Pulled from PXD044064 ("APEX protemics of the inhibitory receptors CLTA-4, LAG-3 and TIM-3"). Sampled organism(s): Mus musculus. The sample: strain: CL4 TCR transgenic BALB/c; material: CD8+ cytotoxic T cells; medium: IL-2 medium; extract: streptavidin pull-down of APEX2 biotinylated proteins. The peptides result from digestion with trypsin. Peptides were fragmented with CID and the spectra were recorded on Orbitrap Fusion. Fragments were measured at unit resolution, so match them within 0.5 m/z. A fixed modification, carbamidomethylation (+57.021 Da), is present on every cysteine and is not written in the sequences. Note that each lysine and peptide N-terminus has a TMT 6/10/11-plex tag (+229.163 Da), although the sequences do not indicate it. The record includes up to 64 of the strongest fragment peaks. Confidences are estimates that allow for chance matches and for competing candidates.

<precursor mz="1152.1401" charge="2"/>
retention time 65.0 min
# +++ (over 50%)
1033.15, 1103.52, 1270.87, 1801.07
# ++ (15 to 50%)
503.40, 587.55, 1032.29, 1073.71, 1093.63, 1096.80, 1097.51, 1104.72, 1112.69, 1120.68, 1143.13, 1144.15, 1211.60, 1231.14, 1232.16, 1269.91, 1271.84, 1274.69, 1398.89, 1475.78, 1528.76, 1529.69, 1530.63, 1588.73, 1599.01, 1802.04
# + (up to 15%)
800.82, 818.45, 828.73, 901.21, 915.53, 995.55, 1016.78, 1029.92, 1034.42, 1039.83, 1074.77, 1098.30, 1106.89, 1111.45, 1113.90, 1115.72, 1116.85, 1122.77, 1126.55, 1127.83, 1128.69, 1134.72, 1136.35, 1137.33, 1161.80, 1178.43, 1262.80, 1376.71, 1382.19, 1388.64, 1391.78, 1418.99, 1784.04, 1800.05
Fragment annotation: y4 (503.40) | b1 (587.55) | y7 (818.45) | b3 (828.73) | b12²⁺ (901.21) | b4 (915.53) | precursor-H2O²⁺ (1143.13) | b7 (1270.87) | b7 iso1 (1271.84) | y11 (1274.69) | y12 (1388.64) | b8 (1398.89) | y13 (1475.78) | y14 (1588.73) | b10 (1599.01) | b12-NH3 (1784.04) | b12 (1801.07) | b12 iso1 (1802.04)
Peptide matches:
  KQISNLQQSISDAEQR | 0.99
Calculated mass: 2302.2647 Da
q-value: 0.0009
Source protein: Keratin, type II cytoskeletal 1 (KRT1, P04264)
Protein positions: 417-432
Observed mass: 2302.266 Da
Residues whose order the peaks leave open: L6-Q7, S11-D12, A13-R16